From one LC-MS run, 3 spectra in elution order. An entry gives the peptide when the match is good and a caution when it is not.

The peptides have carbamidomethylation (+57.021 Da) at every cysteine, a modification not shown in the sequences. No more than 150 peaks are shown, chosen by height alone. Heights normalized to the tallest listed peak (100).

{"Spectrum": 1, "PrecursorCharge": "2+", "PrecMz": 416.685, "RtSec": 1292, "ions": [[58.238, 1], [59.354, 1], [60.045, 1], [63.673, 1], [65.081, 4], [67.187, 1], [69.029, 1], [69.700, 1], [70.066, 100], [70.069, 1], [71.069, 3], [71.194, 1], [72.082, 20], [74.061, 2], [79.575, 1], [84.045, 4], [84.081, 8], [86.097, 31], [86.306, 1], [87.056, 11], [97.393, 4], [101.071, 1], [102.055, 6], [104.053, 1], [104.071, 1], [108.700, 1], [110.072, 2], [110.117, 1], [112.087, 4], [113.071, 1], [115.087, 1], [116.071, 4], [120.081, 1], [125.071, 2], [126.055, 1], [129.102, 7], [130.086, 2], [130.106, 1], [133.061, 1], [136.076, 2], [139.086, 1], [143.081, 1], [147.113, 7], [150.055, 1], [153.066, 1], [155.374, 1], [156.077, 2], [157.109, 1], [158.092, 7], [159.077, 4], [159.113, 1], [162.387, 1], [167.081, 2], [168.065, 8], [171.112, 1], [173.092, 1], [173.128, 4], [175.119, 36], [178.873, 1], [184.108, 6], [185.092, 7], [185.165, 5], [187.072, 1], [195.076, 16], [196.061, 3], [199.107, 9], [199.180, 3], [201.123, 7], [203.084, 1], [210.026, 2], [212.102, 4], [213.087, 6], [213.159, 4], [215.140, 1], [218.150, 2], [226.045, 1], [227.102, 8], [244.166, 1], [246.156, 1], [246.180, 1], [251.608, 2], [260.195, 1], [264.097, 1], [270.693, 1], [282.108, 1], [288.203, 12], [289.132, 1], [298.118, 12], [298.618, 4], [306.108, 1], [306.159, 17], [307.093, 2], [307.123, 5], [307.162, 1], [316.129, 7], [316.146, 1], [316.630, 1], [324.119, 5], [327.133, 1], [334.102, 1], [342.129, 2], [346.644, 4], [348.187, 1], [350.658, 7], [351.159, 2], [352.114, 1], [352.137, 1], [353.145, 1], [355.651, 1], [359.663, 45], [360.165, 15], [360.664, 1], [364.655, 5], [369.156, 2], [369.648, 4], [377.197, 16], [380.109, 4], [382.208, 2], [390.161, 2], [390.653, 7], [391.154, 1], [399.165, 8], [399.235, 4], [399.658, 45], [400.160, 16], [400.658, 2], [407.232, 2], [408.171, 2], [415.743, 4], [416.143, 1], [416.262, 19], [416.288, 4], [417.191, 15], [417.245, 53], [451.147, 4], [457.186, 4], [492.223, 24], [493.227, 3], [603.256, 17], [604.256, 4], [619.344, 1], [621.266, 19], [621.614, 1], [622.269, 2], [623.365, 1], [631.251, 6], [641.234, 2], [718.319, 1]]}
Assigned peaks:
m/z 175.119: y1+ +R
m/z 306.159: y2+ +M
m/z 377.197: y3+ +A
m/z 492.223: y4+ +D
m/z 621.266: y5+ +E
m/z 718.319: y6+ +P
m/z 359.663: y6++
m/z 212.102: b2+ +NP
m/z 157.109: y1-H2O+
m/z 158.092: y1-NH3+
m/z 289.132: y2-NH3+
m/z 603.256: y5-H2O+
m/z 350.658: y6-H2O++
m/z 195.076: b2-NH3+
m/z 324.119: b3-NH3+
m/z 87.056: a1+
m/z 184.108: a2+
m/z 408.171: precursor-NH3++
m/z 159.077: int. DA-CO
m/z 187.072: int. DA
m/z 199.107: int. PE-CO
m/z 203.084: int. AM
m/z 227.102: int. PE
m/z 342.129: int. PED
m/z 70.066: immonium P
m/z 84.045: immonium E-H2O
m/z 102.055: immonium E
m/z 104.053: immonium M
m/z 112.087: immonium R-NH3
m/z 71.069: immonium P isotope
m/z 307.162: y2+ isotope
m/z 351.159: y6-H2O++ isotope
m/z 360.165: y6++ isotope
m/z 360.664: y6++ 2nd isotope
m/z 493.227: y4+ isotope
m/z 604.256: y5-H2O+ isotope
m/z 622.269: y5+ isotope
Call: NPEDAMR - fairly high, 95%
PTMs: none
Theoretical neutral mass: 831.3545 Da
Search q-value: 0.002

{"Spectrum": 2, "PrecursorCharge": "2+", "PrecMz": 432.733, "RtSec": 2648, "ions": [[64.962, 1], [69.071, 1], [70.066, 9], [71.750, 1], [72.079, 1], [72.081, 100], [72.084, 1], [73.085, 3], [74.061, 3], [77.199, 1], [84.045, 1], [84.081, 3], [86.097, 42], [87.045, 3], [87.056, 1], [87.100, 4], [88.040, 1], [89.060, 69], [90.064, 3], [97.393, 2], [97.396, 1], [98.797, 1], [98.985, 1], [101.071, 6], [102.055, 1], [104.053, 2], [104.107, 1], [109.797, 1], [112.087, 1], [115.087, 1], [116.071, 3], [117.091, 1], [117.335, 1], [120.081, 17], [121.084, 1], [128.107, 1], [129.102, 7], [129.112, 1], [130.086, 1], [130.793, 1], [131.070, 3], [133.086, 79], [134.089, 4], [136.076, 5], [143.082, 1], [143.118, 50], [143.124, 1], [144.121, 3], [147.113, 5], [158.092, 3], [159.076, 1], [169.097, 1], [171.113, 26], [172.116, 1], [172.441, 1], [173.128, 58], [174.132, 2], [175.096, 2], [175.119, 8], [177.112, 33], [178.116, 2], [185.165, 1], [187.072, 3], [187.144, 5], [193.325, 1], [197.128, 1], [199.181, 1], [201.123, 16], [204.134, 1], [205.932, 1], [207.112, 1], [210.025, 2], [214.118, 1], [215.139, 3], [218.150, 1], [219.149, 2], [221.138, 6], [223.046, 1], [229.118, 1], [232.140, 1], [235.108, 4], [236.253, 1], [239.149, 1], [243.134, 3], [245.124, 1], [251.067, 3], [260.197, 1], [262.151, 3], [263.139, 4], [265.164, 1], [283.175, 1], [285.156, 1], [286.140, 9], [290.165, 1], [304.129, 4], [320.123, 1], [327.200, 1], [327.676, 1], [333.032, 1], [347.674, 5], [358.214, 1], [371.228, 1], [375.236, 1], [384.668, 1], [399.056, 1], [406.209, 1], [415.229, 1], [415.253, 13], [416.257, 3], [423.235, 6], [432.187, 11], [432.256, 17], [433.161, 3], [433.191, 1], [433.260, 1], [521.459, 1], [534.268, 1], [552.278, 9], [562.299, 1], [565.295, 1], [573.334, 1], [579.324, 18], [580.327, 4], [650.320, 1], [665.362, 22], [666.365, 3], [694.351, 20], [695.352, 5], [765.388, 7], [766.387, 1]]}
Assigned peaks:
m/z 175.119: y1+ +R
m/z 262.151: y2+ +S
m/z 375.236: y3+ +L
m/z 579.324: y5+ +FG
m/z 290.165: y5++
m/z 694.351: y6+ +D
m/z 765.388: y7+ +A
m/z 171.113: b2+ +VA
m/z 286.140: b3+ +D
m/z 158.092: y1-NH3+
m/z 245.124: y2-NH3+
m/z 415.229: y4-NH3+
m/z 562.299: y5-NH3+
m/z 143.118: a2+
m/z 159.076: int. AD-CO
m/z 173.128: int. LS-CO
m/z 187.072: int. AD
m/z 201.123: int. LS
m/z 320.123: int. DFG
m/z 72.081: immonium V
m/z 86.097: immonium L/I
m/z 88.040: immonium D
m/z 112.087: immonium R-NH3
m/z 120.081: immonium F
m/z 129.112: immonium R
m/z 73.085: immonium V isotope
m/z 87.100: immonium L/I isotope
m/z 121.084: immonium F isotope
m/z 144.121: a2+ isotope
m/z 172.116: b2+ isotope
m/z 174.132: int. LS-CO isotope
m/z 580.327: y5+ isotope
m/z 695.352: y6+ isotope
m/z 766.387: y7+ isotope
Call: VADFGLSR - medium, 65%; else something unlisted - very low, 35%

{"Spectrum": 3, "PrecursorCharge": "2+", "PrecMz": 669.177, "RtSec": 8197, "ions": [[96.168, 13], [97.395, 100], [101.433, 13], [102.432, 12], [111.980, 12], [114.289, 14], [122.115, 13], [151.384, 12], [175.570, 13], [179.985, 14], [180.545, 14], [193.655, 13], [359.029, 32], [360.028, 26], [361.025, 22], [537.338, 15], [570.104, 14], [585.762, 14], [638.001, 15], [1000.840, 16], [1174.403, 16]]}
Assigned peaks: none
Call: no reliable match

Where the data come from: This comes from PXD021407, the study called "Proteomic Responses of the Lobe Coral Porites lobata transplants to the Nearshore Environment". Sample source (organism): Porites lobata. Reciprocal transplant experiment with lobe coral colonies from a polluted nearshore site and a less polluted offshore site, testing whether the populations are locally adapted. Fragments of three colonies per population were back- or cross-transplanted for 30 days (4 origin-by-site treatments) and the coral host proteome was compared. Sample details: material: coral fragment; extract: host S9 post-mitochondrial protein fraction, tryptic digest. Protease: trypsin. Instrument: Q Exactive, HCD.